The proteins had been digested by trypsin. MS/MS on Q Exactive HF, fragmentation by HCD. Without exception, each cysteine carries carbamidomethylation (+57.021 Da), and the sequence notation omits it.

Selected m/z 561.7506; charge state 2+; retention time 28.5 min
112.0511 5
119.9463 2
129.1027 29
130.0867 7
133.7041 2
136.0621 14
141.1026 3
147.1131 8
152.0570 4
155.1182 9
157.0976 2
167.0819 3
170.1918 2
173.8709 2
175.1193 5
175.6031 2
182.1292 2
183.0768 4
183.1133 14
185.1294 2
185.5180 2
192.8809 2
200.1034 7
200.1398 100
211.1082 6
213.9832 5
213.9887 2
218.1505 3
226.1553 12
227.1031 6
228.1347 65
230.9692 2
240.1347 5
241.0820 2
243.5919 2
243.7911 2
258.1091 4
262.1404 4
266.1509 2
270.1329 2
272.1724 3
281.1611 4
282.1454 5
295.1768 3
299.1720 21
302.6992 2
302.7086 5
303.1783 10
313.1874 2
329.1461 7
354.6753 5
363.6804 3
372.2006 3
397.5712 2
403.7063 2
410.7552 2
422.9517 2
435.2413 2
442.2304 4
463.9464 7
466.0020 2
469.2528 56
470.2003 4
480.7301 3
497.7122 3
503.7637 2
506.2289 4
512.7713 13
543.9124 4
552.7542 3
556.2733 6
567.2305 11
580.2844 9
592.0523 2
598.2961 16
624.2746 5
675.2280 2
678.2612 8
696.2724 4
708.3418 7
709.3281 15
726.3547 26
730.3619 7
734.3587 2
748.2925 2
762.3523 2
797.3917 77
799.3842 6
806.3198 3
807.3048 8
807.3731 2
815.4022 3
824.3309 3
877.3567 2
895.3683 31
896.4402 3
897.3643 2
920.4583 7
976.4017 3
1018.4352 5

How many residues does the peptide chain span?
9 residues.

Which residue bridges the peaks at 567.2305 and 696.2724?
Gap 129.0419: glutamate (E), residue mass 129.0426.

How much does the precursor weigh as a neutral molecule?
Neutral mass: 1121.487 Da; formula: (m/z − 1.00728) × 2.

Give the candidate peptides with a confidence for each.
NLAQEPS(+79.97)QR (firm, 99%)

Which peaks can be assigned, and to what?
175.1193: y1+; 185.1294: int LA; 200.1034: int AQ; 200.1398: a2+; 211.1082: b2-NH3+; 227.1031: int EP; 228.1347: b2+; 258.1091: int QE; 281.1611: b3-H2O+; 282.1454: b3-NH3+; 299.1720: b3+; 303.1783: y2+; 313.1874: int LAQ; 329.1461: int AQE; 363.6804: y6-H3PO4++; 372.2006: y3-H3PO4+; 442.2304: int LAQE; 469.2528: y4-H3PO4+; 556.2733: b5+; 567.2305: y4+; 598.2961: y5-H3PO4+; 678.2612: y5-H2O+; 696.2724: y5+; 726.3547: y6-H3PO4+; 797.3917: y7-H3PO4+; 806.3198: y6-H2O+; 807.3048: y6-NH3+; 824.3309: y6+; 877.3567: y7-H2O+; 895.3683: y7+